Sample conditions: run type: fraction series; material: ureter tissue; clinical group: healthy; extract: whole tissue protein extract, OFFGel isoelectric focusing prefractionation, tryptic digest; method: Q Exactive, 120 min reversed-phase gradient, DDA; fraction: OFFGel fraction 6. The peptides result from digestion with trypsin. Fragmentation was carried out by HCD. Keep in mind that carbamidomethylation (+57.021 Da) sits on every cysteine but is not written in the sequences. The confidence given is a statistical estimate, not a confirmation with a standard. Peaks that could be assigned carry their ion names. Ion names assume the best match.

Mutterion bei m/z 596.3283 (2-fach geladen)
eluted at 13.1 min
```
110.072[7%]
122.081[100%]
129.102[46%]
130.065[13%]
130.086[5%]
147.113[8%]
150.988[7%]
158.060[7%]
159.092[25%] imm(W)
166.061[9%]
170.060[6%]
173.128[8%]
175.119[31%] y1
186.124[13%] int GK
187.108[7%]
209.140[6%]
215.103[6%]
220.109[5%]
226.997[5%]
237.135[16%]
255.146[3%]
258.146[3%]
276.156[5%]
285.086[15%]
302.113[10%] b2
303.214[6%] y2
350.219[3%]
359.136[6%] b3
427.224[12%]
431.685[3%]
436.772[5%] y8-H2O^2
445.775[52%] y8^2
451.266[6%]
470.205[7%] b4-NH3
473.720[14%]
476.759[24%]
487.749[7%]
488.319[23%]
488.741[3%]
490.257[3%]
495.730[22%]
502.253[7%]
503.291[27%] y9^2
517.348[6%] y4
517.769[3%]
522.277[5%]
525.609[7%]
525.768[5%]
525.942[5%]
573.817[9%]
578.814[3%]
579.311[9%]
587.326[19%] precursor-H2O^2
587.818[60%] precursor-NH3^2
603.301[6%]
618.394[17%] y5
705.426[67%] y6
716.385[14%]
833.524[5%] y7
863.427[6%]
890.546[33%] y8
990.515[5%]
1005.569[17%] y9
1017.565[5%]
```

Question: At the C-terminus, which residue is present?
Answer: R = arginine.

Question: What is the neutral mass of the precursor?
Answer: Computed: 1190.642 Da. Method: (m/z − 1.00728) × 2.

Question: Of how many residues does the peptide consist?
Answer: Residue count: 10.

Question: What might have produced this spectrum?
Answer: WDGKSTTIKR
Match confidence: 99%

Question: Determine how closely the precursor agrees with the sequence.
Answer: A theoretical m/z of 596.3277 puts the error at +1.1 ppm.

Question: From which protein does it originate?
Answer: Fatty acid-binding protein, adipocyte (FABP4, P15090), residues 98 to 107.

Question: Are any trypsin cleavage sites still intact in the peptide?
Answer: 2, on the C-terminal side of K4 and K9.